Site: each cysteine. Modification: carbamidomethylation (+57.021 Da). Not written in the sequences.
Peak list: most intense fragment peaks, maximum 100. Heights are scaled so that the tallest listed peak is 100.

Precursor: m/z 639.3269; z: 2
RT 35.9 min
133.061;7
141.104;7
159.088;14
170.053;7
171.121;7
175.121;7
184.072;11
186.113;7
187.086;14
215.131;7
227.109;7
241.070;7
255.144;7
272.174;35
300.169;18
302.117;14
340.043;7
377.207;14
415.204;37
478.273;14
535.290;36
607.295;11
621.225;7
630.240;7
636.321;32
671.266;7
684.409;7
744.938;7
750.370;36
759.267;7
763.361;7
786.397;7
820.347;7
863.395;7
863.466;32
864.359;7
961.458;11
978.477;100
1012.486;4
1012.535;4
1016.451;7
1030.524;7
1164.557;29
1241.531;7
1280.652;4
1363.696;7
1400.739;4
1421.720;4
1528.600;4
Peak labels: 175.121 -> y1+, 377.207 -> y3+, 535.290 -> y5+, 636.321 -> y6+, 750.370 -> y7+, 863.466 -> y8+, 978.477 -> y9+, 1164.557 -> y10+, 300.169 -> b2+, 415.204 -> b3+, 961.458 -> y9-NH3+, 272.174 -> a2+
Suggested sequence: LWDLNTGTTTR (confidence 99%)
Modifications: none; Calculated monoisotopic mass: 1276.6412 Da; Precursor mass error: -1.5 ppm; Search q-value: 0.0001; Order not shown by the fragments: G7-T8

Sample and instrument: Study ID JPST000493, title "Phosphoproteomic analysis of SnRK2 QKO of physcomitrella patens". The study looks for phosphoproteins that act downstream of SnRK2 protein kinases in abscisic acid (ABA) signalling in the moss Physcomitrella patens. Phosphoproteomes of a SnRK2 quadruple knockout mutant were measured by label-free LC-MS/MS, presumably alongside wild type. Conditions of this sample: organism: Physcomitrella patens. The proteins had been digested by trypsin. Instrument: TripleTOF 5600.